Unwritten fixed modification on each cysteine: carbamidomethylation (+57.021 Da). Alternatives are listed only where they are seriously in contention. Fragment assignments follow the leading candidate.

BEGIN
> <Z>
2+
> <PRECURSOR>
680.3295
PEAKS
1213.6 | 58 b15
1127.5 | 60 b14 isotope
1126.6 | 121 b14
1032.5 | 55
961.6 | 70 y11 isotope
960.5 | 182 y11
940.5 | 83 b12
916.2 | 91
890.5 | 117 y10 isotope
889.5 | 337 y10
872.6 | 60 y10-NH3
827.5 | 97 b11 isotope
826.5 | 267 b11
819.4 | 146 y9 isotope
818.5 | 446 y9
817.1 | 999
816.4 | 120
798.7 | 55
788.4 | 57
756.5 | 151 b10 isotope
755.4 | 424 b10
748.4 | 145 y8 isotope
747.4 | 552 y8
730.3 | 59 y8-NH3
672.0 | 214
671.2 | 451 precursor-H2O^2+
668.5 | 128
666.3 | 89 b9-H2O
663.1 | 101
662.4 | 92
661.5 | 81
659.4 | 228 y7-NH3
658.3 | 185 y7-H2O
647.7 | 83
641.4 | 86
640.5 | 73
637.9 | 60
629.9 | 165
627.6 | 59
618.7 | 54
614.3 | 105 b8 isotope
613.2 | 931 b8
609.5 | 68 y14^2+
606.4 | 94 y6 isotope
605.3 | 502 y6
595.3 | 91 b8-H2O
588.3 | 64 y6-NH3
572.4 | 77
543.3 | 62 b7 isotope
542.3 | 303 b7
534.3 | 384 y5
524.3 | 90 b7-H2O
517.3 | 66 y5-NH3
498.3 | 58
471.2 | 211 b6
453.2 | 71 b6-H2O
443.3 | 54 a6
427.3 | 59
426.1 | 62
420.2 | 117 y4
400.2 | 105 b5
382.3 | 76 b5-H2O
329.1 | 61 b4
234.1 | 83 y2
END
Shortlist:
#1 AAADAAAAAAANGESK [secure, 99%]
Precursor mass error: +1.3 ppm
Bond coverage: 11 of 15
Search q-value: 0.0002
Protein's organism: Chlamydomonas reinhardtii

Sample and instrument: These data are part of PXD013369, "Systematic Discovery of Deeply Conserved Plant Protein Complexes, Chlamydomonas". Origin (species): Chlamydomonas reinhardtii. Recorded for this sample: run type: fraction series; strain: UTEX 2337 (cell wall-less); material: whole cells; extract: nuclear extract (CelLytic PN kit); method: size exclusion fractionation (BioSep-SEC-s4000), Orbitrap Fusion; fraction: 27. Protein digestion was performed with trypsin. The fragment scans are low resolution (about ±0.5 m/z).